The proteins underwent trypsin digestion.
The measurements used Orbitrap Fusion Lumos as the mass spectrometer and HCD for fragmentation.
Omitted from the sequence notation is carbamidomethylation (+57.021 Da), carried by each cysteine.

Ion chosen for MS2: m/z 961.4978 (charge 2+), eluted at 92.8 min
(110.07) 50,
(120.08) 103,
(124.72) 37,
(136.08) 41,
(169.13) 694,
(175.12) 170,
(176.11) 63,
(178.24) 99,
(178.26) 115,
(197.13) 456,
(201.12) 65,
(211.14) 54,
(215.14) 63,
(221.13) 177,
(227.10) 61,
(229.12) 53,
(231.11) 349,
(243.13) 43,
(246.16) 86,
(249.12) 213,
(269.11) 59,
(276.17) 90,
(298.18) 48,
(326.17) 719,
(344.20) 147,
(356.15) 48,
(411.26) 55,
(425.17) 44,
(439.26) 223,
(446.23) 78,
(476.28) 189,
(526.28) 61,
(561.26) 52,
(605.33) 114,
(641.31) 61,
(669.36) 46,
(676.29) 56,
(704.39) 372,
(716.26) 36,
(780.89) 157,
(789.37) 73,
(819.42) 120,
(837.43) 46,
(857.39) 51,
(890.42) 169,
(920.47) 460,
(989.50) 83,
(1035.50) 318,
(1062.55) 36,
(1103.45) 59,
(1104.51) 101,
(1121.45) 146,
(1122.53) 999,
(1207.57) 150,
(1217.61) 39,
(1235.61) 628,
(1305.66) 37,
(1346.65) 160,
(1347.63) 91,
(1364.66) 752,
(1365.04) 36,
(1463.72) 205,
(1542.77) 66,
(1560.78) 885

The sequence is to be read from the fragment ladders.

The precursor at m/z 961.4978 with charge 2+ has a neutral mass of 1920.981 Da.

Series: y; read from: C-terminus; start: water plus a proton (19.018):
y1 175.12: +156.10 = R
y2 276.17: +101.05 = T
y4 476.28: +200.11 = a gap that fits L/I + S, or T + V (order open)
y5 605.33: +129.05 = E
y6 704.39: +99.06 = V
y7 819.42: +115.03 = D
y8 920.47: +101.05 = T
y9 1035.50: +115.03 = D
y10 1122.53: +87.03 = S
y11 1235.61: +113.08 = L/I
y12 1364.66: +129.05 = E
y13 1463.72: +99.06 = V
y14 1560.78: +97.06 = P
MH+ minus the last y ion: 361.21 = a gap, left open

These singly charged ions give only part of the sequence: <361.21>PVELSDTDVE<200.11>TR. Mass does not tell L from I, so L stands for either.

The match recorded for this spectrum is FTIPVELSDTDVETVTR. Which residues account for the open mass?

FTI weighs 361.200, for the gap of 361.21.
TV weighs 200.116, for the gap of 200.11.
Its calculated mass is 1920.968 Da, and the precursor gives 1920.981.

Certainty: strong
Marked peaks:
1122.53 y10
1560.78 y14
1364.66 y12
326.17 internal PVE
169.13 internal PV-28
1235.61 y11
920.47 y8
197.13 internal PV
704.39 y6
231.11 b2-18
1035.50 y9
439.26 internal IPVE
249.12 b2
1463.72 y13
476.28 y4
221.13 a2
175.12 y1
1346.65 y12-18
780.89 y14(2+)
344.20 b3-18
819.42 y7
605.33 y5
120.08 immonium F
1347.63 y12-17
276.17 y2
1542.77 y14-18
201.12 internal LS
215.14 internal TI
641.31 internal PVELSD
411.26 internal TIPV
211.14 internal IP
229.12 internal VE
669.36 b6-18
837.43 y15(2+)
1217.61 y11-18
Likely also present: EIYHFDSNDPEESISMVTLDDAEAR (3+), giving b2 243.13, y2 246.16, y4 446.23, y5 561.26, y6 676.29, y7 789.37, y8 890.42, b9 1121.45, y11 1207.57